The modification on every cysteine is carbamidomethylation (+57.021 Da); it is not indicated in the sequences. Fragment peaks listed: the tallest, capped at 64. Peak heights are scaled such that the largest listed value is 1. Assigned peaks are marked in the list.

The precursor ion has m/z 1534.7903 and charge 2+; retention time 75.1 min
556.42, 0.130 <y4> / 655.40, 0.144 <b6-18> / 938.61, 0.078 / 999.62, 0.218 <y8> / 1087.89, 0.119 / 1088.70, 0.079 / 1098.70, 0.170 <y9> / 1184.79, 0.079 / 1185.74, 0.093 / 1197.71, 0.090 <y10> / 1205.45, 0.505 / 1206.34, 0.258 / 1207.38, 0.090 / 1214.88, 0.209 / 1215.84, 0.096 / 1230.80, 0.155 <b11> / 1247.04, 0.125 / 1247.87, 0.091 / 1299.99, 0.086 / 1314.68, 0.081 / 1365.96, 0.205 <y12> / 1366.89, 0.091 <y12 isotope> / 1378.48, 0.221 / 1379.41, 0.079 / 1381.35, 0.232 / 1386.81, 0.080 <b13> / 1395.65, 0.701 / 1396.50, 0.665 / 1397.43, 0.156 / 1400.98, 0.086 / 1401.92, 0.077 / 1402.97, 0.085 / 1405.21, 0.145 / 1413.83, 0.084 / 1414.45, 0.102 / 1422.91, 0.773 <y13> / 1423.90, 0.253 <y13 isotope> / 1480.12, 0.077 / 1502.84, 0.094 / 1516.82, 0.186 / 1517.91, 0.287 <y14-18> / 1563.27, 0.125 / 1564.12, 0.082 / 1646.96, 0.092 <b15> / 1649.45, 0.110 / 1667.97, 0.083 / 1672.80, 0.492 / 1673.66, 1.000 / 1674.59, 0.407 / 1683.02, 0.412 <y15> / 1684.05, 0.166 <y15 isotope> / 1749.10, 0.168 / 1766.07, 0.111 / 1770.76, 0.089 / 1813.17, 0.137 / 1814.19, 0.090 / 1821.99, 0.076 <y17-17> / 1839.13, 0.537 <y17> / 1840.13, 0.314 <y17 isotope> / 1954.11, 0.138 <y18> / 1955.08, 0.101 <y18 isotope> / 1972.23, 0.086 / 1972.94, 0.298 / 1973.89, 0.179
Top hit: ALVYEPAELEDGVFIGPAVVLTNDHFPR [90%]
Mods: none; Calculated monoisotopic mass: 3067.5655 Da; Cleavages seen: 9 of 27; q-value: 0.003; Protein match: Acetylglucosamine-1-phosphate uridylyltransferase (H641_03647, U1FDF3); Observed mass: 3067.566 Da; Cleavage: one end was not made by the enzyme; Order taken from the database: A1-E10, G12-V13, F14-I15, P17-A18, L21-D24, H25-R28

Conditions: Taxonomy: Cutibacterium granulosum DSM 20700. Enzyme: trypsin. Mass spectrometer Orbitrap Fusion Lumos, fragmentation CID. Fragments were measured at unit resolution, so match them within 0.5 m/z.